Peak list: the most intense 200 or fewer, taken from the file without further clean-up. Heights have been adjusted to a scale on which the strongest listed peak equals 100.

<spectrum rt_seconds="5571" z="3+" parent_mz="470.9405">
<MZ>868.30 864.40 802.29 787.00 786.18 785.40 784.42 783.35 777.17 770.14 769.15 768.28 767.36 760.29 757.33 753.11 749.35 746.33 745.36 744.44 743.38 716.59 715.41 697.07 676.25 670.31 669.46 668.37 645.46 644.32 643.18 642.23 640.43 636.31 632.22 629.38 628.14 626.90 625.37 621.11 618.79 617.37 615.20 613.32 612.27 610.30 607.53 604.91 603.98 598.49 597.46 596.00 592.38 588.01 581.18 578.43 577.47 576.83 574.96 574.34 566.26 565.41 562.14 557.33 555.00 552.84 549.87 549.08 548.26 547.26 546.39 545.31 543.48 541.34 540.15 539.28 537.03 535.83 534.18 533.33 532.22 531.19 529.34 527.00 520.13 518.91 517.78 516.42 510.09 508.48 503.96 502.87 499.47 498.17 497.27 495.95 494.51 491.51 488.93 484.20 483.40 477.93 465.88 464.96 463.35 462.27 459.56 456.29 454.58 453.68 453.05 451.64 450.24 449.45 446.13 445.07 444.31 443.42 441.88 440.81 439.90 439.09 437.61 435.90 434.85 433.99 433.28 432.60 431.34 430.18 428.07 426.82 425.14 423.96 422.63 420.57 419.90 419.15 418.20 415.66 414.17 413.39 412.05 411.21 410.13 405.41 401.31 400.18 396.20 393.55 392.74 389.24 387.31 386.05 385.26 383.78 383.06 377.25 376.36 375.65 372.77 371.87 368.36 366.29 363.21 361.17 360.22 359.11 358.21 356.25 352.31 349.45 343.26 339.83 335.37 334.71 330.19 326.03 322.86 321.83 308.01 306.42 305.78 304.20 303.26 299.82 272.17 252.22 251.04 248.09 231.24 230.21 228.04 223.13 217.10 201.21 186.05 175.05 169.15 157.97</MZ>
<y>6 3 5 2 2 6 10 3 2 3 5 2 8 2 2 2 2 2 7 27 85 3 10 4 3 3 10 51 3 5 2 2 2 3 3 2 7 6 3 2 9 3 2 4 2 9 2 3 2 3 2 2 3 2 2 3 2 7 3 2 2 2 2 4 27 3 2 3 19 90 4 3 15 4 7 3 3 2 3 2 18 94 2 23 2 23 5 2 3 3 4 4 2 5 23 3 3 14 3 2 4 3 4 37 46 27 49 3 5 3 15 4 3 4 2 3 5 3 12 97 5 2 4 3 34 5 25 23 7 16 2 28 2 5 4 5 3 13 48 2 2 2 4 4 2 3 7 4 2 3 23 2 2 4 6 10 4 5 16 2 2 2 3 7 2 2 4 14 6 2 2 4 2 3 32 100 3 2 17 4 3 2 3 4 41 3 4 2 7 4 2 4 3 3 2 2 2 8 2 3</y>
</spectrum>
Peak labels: 175.05 y1 +R, 303.26 y3 +GA, 418.20 y4 +D, 531.19 y5 +L, 668.37 y6 +H, 334.71 y6(2+), 767.36 y7 +V, 864.40 y8 +P, 432.60 y8(2+), 547.26 b3 +(tmt)-FGI, 644.32 b4 +P, 743.38 b5 +V, 440.81 b6(2+) +H, 497.27 b7(2+) +L, 555.00 b8(2+) +D, 618.79 b10(2+) +GA, 464.96 precursor-18(3+), 419.15 y4 M+1, 532.22 y5 M+1, 548.26 b3 M+1, 645.46 b4 M+1, 669.46 y6 M+1, 744.44 b5 M+1, 768.28 y7 M+1
Hits:
1. (tmt)-FGIPVHLDGAR 99%
PTMs: a TMT 6/10/11-plex tag on the N-terminus; Mass error: +1.0 ppm; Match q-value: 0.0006; Precursor neutral mass: 1409.800 Da; Residues the ladder does not order: F1-I3, G9-A10

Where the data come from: Species sampled: Paratrimastix pyriformis. Recorded for this sample: material: cells; tmt channels: differential centrifugation subcellular fractions (LOPIT). The protein sample was treated with trypsin for digestion. Measured on Orbitrap Fusion (CID). Low-resolution MS/MS; allow 0.5 m/z on fragment masses.